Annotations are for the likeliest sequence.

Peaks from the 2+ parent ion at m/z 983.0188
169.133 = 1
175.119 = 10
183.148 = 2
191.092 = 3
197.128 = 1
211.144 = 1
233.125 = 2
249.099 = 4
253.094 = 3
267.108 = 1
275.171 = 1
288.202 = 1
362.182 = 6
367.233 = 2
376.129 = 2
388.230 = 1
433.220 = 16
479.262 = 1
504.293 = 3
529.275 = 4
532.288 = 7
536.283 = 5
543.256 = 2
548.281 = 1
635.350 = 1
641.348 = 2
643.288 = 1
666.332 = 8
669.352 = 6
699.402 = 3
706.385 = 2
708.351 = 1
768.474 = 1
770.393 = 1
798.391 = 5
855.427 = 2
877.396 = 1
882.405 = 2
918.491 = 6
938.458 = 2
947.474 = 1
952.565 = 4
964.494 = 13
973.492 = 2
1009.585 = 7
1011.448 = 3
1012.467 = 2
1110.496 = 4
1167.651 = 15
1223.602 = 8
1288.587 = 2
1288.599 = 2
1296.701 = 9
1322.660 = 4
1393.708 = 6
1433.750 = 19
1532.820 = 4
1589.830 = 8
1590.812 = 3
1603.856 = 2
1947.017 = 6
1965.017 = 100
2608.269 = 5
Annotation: y1 +R (175.119), y4 +AAA (388.230), y8 (768.474), y10 +PS (952.565), y11 +G (1009.585), y13 +GT (1167.651), y14 +E (1296.701), y15 +H (1433.750), y16 +V (1532.820), y17 +A (1603.856), b2 +[Gln->pyro-Glu]-QH (249.099), b3 +I (362.182), b4 +A (433.220), b5 +V (532.288), b6 +H (669.352), b7 +E (798.391), y19-H2O^2+ (918.491), b9-H2O (938.458), a5 (504.293), a6 (641.348), a7 (770.393)
Assignment: [Gln->pyro-Glu]-QHIAVHEGTGPSGPLLAAAR (prob. 0.99)
Error: +0.1 ppm | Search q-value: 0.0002 | Protein: Subtilisin inhibitor-like protein 5 (SRIMR7_25505, A0ABY3Z6C5) | Taxon: Streptomyces rimosus | Precursor neutral mass: 1964.023 Da | Residues whose order the peaks leave open: Q1-H2, G8-T9, P11-S12, G13-L16

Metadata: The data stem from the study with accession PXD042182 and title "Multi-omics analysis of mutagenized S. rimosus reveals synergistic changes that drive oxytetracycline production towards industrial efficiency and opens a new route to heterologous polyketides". The sample was sourced from Streptomyces rimosus subsp. rimosus. Recorded for this sample: material: cells. Proteolysis was carried out with trypsin. MS/MS acquired on Q Exactive HF. The software merged each recognised isotope cluster into one peak at charge 1.